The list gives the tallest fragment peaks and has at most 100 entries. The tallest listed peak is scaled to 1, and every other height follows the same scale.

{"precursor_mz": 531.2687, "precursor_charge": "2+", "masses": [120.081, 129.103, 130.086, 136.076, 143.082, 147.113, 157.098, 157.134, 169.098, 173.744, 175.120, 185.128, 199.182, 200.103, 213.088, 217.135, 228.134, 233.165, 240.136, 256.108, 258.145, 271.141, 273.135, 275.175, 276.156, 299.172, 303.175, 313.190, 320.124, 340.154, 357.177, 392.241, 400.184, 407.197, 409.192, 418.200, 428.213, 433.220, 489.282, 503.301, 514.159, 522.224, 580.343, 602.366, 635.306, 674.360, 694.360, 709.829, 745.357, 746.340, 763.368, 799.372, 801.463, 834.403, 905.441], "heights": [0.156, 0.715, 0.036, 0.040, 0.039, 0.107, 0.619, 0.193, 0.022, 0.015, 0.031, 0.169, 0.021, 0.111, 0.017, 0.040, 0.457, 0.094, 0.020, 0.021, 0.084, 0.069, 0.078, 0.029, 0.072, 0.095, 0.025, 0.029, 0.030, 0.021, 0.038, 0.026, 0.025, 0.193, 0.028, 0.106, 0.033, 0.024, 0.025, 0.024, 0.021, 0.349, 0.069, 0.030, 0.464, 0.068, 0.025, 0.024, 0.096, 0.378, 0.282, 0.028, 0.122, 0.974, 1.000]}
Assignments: 147.11 -> y1 +K, 276.16 -> y2 +E, 407.20 -> y3 +M, 522.22 -> y4 +D, 635.31 -> y5 +L, 763.37 -> y6 +Q, 834.40 -> y7 +A, 905.44 -> y8 +A, 157.10 -> b1 +[Carbamyl]-L, 228.13 -> b2 +A, 299.17 -> b3 +A, 130.09 -> y1-NH3, 258.15 -> y2-H2O, 745.36 -> y6-H2O, 746.34 -> y6-NH3, 409.19 -> y7-NH3++, 129.10 -> a1, 143.08 -> int. AA, 200.10 -> int. AQ, 271.14 -> int. AAQ, 313.19 -> int. AQL, 357.18 -> int. QLD, 428.21 -> int. AQLD
Sequence: [Carbamyl]-LAAQLDMEK
P(correct): 90%
Calculated monoisotopic mass: 1060.5223 Da; Mass error: +0.5 ppm; Bond coverage: 8 of 8; Source protein: Transaldolase (LOC113508324, A0A7E5X3X2); Protein positions: 277-285; Organism: Trichoplusia ni

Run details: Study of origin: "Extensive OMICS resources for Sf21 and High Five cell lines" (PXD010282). The study covers Spodoptera frugiperda and Trichoplusia ni. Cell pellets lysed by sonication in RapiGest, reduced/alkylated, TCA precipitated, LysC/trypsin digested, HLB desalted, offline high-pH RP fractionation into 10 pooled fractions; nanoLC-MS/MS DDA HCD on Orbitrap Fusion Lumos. Conditions of this sample: strain: High Five; material: cells; extract: tryptic peptides, high pH reversed-phase prefractionated; method: MaxQuant Andromeda peak list, HCD FTMS. The protease here was trypsin. The software merged each recognised isotope cluster into one peak at charge 1.